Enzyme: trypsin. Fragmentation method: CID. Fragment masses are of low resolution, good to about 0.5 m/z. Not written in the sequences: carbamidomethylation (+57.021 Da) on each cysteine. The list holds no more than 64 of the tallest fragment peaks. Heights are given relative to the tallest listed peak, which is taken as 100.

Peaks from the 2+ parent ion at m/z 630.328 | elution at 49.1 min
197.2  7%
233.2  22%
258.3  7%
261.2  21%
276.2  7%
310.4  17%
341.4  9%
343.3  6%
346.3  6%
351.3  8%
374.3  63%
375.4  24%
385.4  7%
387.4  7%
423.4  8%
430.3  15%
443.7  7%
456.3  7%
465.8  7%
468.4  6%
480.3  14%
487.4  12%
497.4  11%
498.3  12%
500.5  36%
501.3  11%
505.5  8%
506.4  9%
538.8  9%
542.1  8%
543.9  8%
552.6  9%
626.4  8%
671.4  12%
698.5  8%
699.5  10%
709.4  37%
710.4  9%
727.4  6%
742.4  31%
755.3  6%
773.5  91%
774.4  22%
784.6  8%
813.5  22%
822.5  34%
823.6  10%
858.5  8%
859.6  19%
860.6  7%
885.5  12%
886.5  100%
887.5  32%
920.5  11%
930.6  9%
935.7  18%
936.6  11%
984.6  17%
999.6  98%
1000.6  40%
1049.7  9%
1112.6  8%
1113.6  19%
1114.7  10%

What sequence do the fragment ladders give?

Since the precursor at m/z 630.328 has charge 2+, its neutral mass is 1258.641 Da.

The y series is read from the C-terminus and starts from water plus a proton (19.018):
y2 276.2: +257.2 = a gap, perhaps A + W, or C(+57.02) + P, or E + K/Q, or R + T
y 626.4: +350.2 = residues left unassigned
y 773.5: +147.1 = possibly F, or M(+15.99)
y 886.5: +113.0 = L/I
y 999.6: +113.1 = L/I
y 1112.6: +113.0 = L/I
Difference between MH+ and the last y ion: 147.0 = possibly F, or M(+15.99)

b series (read from the N-terminus; start 1.007, a proton):
b2 261.2: +260.2 = a gap, perhaps E + M, or F + L/I, or L/I + M(+15.99), or P + Y
b3 374.3: +113.1 = L/I
b4 487.4: +113.1 = L/I
b 885.5: +398.1 = residues left unassigned
b 984.6: +99.1 = V
b 1113.6: +129.0 = E
End of the b ladder to MH+ - H2O: 128.0 = K/Q

The complement of y 626.4 lies 251.2 from b 885.5: a gap, perhaps H + N

What the steps support is [147.0]LLL[147.1][251.2]VE(K/Q); they leave the rest open. Each L may be isoleucine.

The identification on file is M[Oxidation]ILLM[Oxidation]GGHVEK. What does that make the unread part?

Gap 147.0 -> M[Oxidation] (147.035)
Gap 147.1 -> M[Oxidation] (147.035)
Gap 251.2 -> GGH (251.102)
Peptide mass: 1258.641 Da (calculated).

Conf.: almost certain
Ion assignments: 886.5 is y8, 999.6 is y9, 773.5 is y7, 374.3 is b3, 1000.6 is y9 isotope, 500.5 is y9++, 887.5 is y8 isotope, 233.2 is a2, 774.4 is y7 isotope, 261.2 is b2, 1113.6 is b10, 984.6 is b9, 487.4 is b4, 885.5 is b8, 1114.7 is b10 isotope, 626.4 is y6, 1112.6 is y10, 276.2 is y2, 258.3 is y2-H2O, 387.4 is y7++, 755.3 is y7-H2O, 346.3 is a3